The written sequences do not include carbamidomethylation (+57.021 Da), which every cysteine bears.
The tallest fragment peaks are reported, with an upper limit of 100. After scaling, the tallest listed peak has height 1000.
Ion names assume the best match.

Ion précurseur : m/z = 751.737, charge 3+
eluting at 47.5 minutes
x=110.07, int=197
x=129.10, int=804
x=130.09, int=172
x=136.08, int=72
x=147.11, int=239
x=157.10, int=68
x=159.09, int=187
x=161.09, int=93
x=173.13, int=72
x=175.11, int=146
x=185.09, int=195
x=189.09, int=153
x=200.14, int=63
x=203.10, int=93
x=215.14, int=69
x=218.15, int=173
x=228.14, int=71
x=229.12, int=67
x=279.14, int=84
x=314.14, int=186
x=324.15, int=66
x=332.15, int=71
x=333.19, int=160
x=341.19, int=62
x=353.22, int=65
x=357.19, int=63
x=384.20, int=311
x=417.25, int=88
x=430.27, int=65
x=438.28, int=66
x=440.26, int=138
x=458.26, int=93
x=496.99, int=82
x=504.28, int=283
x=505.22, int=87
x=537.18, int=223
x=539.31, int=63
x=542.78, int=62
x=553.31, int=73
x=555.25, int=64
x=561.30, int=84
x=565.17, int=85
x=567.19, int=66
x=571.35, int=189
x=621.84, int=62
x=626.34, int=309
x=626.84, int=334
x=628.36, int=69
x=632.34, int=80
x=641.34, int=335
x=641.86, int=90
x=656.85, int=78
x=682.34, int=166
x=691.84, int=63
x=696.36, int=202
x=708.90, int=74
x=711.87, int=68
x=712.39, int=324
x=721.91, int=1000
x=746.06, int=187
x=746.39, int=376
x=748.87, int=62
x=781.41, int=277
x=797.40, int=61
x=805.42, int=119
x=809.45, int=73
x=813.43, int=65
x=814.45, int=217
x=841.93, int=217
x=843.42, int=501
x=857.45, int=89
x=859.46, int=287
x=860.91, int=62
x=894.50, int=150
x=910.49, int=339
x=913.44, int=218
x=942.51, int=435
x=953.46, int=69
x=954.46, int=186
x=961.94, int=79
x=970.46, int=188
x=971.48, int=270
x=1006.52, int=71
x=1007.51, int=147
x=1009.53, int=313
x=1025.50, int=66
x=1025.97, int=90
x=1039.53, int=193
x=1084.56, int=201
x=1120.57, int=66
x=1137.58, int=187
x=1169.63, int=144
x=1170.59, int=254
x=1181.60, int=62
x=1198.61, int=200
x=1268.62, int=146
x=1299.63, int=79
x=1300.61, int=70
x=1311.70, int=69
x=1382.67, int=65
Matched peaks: 147.11: y1 +K; 218.15: y2 +A; 417.25: y4 +AQ; 504.28: y5 +S; 641.34: y6 +H; 712.39: y7 +A; 843.42: y8 +M; 971.48: y9 +Q; 1084.56: y10 +L; 542.78: y10²⁺; 1198.61: y11 +N; 1311.70: y12 +L; 813.43: y14²⁺ +WQ; 841.93: y15²⁺ +G; 1006.52: y18²⁺ +ETV; 571.35: b5; 628.36: b6 +G; 814.45: b7 +W; 942.51: b8 +Q; 1169.63: b10 +LN; 641.86: b11²⁺ +L; 129.10: y1-H2O; 130.09: y1-NH3; 200.14: y2-H2O; 953.46: y9-H2O; 954.46: y9-NH3; 1181.60: y11-NH3; 711.87: y13-NH3²⁺; 353.22: b3-H2O; 797.40: b7-NH3; 1009.53: b18-H2O²⁺; 746.06: precursor-NH3³⁺; 110.07: imm(H); 159.09: imm(W); 746.39: precursor-NH3³⁺ isotope
Top candidate: KLETVGWQLNLQMAHSAQAK
Probability: 99%
Mods: none

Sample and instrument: Sample from Homo sapiens. Fragmentation was carried out by HCD.